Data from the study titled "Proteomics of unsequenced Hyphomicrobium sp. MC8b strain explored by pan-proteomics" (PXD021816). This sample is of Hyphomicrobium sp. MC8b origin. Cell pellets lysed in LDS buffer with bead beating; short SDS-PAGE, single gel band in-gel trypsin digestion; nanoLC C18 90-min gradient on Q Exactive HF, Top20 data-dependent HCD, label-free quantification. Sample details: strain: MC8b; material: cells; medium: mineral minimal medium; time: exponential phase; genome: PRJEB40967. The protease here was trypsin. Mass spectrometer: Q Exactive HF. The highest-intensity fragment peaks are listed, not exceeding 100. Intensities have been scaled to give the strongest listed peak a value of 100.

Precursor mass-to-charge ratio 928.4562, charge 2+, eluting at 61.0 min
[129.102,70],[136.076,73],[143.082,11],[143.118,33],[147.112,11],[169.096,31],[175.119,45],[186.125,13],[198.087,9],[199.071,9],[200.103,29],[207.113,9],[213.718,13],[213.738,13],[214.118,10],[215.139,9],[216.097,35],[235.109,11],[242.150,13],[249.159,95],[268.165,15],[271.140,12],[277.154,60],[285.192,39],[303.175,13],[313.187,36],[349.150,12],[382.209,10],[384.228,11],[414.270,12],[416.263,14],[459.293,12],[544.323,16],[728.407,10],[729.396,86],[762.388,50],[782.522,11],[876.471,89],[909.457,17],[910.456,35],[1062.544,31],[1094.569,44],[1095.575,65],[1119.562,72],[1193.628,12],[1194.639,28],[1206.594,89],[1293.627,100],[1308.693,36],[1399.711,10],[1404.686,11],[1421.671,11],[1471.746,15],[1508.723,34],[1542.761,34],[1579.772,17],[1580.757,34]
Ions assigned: y_1 175.119, y_2 303.175, y_3 416.263, y_4 544.323, y_6 729.396, y_7 876.471, y_8 1062.544, y_9 1119.562, y_10 1206.594, y_11 1293.627, y_12 1421.671, y_13 1508.723, y_14 1579.772, b_2 277.154, y_12-17 1404.686, a_2 249.159, SQ-18 internal 198.087, YA-28 internal 207.113, SQ internal 216.097, YA internal 235.109, QI internal 242.150, immonium Y 136.076
Possible identities:
1. IYASQSSGWFGQQIQR: 99%
Modified residues: none
Elemental formula: C83H122N24O25
Calculated monoisotopic mass: 1854.9013 Da
Precursor mass error: -1.9 ppm
Explained intensity: 53%
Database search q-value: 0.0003
Source protein: BNR/Asp-box repeat-containing protein (SAMN04488557_4128, A0A1I7NWU5)
Location: 51-66